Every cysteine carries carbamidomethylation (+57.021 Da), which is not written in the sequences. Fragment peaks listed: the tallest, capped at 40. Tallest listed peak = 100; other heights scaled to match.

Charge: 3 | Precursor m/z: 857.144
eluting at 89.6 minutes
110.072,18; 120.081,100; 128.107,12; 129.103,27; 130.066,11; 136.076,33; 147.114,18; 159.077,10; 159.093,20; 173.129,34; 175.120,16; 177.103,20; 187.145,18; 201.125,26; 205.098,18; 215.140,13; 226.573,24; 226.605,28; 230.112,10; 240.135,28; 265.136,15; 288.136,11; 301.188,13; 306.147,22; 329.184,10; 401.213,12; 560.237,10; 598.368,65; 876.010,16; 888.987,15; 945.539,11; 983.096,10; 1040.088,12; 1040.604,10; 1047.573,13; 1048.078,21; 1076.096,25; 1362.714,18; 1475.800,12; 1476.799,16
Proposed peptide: VTGAFGFITSIISCYQLLPTRPK
Chance of being right: 0.90
Lower-ranked matches: none close
Modified residues: only the fixed ones | Formula: C119H189N29O32S | Theoretical neutral mass: 2568.3774 Da | Explained intensity: 67% | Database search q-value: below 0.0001 | Order not shown by the fragments: V1-T2, G3-A4, G6-F7, T9-I11, S13-L18, P19-P22
Fragment annotation: 120.081: imm. F; 598.368: y5; 173.129: a2; 136.076: imm. Y; 240.135: b3-H2O; 129.103: y1-H2O; 201.125: b2; 1048.078: y18++ isotope; 177.103: internal FG-CO; 187.145: internal IT-CO; 1362.714: y11; 205.098: internal FG; 147.114: y1; 1476.799: y12 isotope; 888.987: y15++; 1047.573: y18++; 301.188: a4; 215.140: internal IT; 1475.800: y12; 945.539: y16++; 329.184: b4; 230.112: internal TGA; 159.077: internal TG

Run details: In terms of species, the sample is from Arabidopsis thaliana. Experimental condition: strain: Col-0; genotype: wild type; treatment: 15N metabolic labelling. Digestion of the proteins employed trypsin. The instrument was Orbitrap Exploris 240, and the fragmentation method was HCD.